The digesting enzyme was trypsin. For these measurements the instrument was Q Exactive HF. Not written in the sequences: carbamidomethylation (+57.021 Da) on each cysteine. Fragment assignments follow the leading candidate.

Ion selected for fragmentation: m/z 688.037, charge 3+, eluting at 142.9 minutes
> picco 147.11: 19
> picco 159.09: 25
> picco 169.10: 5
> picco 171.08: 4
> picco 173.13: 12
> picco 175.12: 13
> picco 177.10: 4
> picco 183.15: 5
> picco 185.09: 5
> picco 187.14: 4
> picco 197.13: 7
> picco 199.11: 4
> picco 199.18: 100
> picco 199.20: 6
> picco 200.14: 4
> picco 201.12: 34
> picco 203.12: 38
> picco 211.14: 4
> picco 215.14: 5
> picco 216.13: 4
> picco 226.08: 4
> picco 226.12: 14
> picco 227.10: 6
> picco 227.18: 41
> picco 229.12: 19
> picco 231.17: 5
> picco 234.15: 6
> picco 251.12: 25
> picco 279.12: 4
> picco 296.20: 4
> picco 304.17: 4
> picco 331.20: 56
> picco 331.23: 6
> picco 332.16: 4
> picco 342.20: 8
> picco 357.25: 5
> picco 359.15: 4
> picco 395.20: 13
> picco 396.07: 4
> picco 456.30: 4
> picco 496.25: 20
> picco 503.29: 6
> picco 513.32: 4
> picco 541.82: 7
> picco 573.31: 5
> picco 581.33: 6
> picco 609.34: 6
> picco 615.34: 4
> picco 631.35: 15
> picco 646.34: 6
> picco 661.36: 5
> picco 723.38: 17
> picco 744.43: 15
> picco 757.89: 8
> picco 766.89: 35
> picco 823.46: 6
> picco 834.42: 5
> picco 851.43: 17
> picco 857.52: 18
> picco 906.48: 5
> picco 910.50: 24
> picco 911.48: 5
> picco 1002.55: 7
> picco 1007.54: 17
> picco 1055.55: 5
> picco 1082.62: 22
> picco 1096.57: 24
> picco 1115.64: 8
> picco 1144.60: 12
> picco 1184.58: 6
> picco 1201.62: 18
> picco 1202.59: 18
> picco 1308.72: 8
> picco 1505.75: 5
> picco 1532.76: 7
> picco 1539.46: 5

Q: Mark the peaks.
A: a(2) (199.18), y(3) (331.20), b(2) (227.18), y(14)++ (766.89), y(1) (147.11), y(11) (1201.62), y(9) (1007.54), y(10) (1144.60), y(14)-H2O++ (757.89), y(14) (1532.76), y(6) (646.34), y(2) (234.15), int VGF (304.17), int PAY (332.16), y(2)-H2O (216.13)

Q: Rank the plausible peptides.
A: LIVGFPAYGHTFILSDPSK
Posterior probability: 99%
Probably co-isolated: FMWSEISYLAK (2+), giving b(2) (279.12), y(3) (331.23), y(5) (581.33), y(7) (823.46), y(8) (910.50), y(9) (1096.57)